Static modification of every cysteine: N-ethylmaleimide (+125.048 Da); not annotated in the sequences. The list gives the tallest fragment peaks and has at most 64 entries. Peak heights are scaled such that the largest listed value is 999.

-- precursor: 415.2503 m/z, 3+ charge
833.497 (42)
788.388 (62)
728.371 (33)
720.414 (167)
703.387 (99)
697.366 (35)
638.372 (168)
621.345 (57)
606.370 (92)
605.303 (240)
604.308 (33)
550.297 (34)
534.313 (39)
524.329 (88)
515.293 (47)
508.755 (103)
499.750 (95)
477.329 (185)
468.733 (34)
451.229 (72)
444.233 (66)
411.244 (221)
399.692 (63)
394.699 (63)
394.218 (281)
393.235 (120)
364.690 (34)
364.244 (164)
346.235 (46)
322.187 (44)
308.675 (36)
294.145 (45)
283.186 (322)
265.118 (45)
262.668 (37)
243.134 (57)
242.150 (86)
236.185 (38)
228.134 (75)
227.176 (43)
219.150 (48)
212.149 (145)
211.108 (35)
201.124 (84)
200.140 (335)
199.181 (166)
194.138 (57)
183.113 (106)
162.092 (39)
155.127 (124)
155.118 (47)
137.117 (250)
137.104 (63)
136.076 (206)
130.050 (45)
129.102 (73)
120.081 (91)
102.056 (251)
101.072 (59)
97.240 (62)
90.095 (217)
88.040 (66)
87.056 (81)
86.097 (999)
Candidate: K[+8.0142]VQLENIQAGK[+8.0142] (firm)
Modified residues: a heavy SILAC label on K1 and a heavy SILAC label on K11
Molecular formula: C41[13C]12H94N12[15N]4O17
Monoisotopic mass: 1242.7267 Da
Backbone bonds with an ion: 9 of 10
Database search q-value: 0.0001
Protein match: T-complex protein 1 subunit gamma (CCT3, P48605)
Position in protein: 22-32
Taxon: Drosophila melanogaster
Observed mass: 1242.729 Da
Order not fixed by the main ion series: K1-V2
Peaks accounted for:
833.497 (42) (b7)
788.388 (62) (?)
728.371 (33) (?)
720.414 (167) (b6)
703.387 (99) (b6-NH3)
697.366 (35) (?)
638.372 (168) (y6)
621.345 (57) (y6-NH3)
606.370 (92) (b5)
605.303 (240) (?)
604.308 (33) (?)
550.297 (34) (?)
534.313 (39) (?)
524.329 (88) (y5)
515.293 (47) (?)
508.755 (103) (?)
499.750 (95) (?)
477.329 (185) (b4)
468.733 (34) (?)
451.229 (72) (?)
444.233 (66) (?)
411.244 (221) (y4)
399.692 (63) (?)
394.699 (63) (?)
394.218 (281) (y4-NH3)
393.235 (120) (y4-H2O)
364.690 (34) (?)
364.244 (164) (b3)
346.235 (46) (b3-H2O)
322.187 (44) (?)
308.675 (36) (?)
294.145 (45) (?)
283.186 (322) (y3)
265.118 (45) (?)
262.668 (37) (y5²⁺)
243.134 (57) (internal LE)
242.150 (86) (internal QL)
236.185 (38) (b2)
228.134 (75) (internal VQ)
227.176 (43) (?)
219.150 (48) (?)
212.149 (145) (y2)
211.108 (35) (?)
201.124 (84) (?)
200.140 (335) (internal VQ-CO)
199.181 (166) (?)
194.138 (57) (y2-H2O)
183.113 (106) (?)
162.092 (39) (?)
155.127 (124) (y1)
155.118 (47) (?)
137.117 (250) (y1-H2O)
137.104 (63) (?)
136.076 (206) (?)
130.050 (45) (?)
129.102 (73) (?)
120.081 (91) (?)
102.056 (251) (imm E)
101.072 (59) (imm Q)
97.240 (62) (?)
90.095 (217) (?)
88.040 (66) (?)
87.056 (81) (imm N)
86.097 (999) (imm L/I)

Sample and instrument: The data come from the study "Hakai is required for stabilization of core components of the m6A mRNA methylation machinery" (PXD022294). Sample source (organism): Drosophila melanogaster. The sample: strain: S2R+; material: cells; silac mix: Hakai knockdown (heavy) vs lacZ control knockdown (light), forward. Protein cleavage by trypsin. MS2 spectra: HCD, acquired on Q Exactive Plus.